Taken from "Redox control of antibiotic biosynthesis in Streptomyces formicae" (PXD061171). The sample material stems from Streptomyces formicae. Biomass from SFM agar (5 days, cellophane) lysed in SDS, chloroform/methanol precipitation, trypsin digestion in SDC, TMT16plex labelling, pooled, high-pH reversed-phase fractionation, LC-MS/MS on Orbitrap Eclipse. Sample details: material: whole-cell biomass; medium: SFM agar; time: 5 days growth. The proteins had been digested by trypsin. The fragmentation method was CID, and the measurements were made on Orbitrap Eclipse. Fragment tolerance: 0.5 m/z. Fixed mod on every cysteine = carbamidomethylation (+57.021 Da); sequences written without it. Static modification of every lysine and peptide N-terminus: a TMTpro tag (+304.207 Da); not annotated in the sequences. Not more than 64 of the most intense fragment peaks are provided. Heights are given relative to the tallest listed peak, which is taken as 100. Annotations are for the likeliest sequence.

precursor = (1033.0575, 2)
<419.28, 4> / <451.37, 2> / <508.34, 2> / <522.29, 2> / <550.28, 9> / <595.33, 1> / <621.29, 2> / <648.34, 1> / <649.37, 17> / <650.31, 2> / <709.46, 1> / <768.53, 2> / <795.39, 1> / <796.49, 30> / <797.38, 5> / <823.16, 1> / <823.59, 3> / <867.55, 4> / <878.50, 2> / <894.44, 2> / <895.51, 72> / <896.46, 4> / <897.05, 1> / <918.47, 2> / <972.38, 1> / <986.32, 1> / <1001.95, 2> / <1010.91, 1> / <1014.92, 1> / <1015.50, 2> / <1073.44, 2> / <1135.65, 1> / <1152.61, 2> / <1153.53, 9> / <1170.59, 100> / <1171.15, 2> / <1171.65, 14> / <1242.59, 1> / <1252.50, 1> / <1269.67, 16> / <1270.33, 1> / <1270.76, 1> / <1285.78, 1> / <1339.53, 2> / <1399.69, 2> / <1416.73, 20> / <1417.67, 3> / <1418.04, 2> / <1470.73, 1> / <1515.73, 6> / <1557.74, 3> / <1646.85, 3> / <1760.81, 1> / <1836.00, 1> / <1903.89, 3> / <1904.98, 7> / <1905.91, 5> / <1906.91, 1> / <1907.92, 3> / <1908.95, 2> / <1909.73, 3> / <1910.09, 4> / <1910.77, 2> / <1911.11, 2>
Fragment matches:
y(1) 451.37
y(2) 508.34
y(3) 595.33
y(4) 709.46
y(5) 823.59
y(8) 1170.59
y(9) 1269.67
y(10) 1416.73
y(11) 1515.73
y(12) 1646.85
b(1) 419.28
b(2) 550.28
b(3) 649.37
b(4) 796.49
b(5) 895.51
b(10) 1470.73
b(11) 1557.74
y(8)-H2O 1152.61
y(8)-NH3 1153.53
b(5)-NH3 878.50
a(2) 522.29
a(3) 621.29
a(4) 768.53
a(5) 867.55
b(3)+i 650.31
b(4)+i 797.38
b(5)+i 896.46
y(10)+i 1417.67
Peptide matches:
1. NMVFVPSYNNSGK	0.99
Chemical formula: C80[13C]14H147N19[15N]4O26S
Theoretical neutral mass: 2064.0959 Da
Mass error: +2.2 ppm
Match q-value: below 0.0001
Species: Streptomyces formicae
Neutral mass: 2064.100 Da
Order taken from the database: P6-Y8